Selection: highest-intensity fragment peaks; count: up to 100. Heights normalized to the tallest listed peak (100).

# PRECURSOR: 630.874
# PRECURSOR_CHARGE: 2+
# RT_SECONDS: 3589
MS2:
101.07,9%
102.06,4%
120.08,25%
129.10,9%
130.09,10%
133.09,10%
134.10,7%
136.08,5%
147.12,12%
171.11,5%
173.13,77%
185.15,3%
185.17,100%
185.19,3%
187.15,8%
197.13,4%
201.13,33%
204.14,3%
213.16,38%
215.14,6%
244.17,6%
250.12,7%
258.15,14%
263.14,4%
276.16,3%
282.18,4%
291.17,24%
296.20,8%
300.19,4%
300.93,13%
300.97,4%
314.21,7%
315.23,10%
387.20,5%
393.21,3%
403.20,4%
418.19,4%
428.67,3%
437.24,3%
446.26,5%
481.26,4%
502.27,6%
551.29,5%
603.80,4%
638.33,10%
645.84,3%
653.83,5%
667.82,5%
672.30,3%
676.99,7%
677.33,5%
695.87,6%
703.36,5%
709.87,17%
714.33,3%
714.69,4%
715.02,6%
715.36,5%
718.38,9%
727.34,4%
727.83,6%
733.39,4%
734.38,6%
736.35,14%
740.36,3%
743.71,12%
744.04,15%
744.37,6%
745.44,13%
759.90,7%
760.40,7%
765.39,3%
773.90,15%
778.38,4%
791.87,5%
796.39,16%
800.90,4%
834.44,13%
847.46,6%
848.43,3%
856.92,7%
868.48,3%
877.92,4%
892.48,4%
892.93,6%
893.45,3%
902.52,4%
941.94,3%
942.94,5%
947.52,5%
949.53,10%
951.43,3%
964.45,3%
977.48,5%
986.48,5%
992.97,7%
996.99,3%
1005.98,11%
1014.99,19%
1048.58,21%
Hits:
1. IVTLTTWLEGK	very strong, 99%
Modified residues: none
Calculated mass: 1259.7125 Da
Intensity explained: 27%
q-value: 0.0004
Residues whose order the peaks leave open: I1-V2, T6-W7, L8-E9
Fragment ions: 102.06 = immonium E; 129.10 = y1-H2O+; 130.09 = y1-NH3+; 147.12 = y1+; 185.17 = a2+; 204.14 = y2+; 213.16 = b2+; 296.20 = b3-H2O+; 314.21 = b3+; 446.26 = y4+; 502.27 = int. LTTW; 733.39 = y6+; 834.44 = y7+; 947.52 = y8+; 1048.58 = y9+

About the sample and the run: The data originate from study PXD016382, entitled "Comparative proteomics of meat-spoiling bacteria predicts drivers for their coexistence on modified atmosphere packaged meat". Sample conditions: material: bacterial cells; medium: meat simulation medium; time: exponential growth phase. Proteins were digested with trypsin. MS/MS on Q Exactive HF-X, fragmentation by HCD.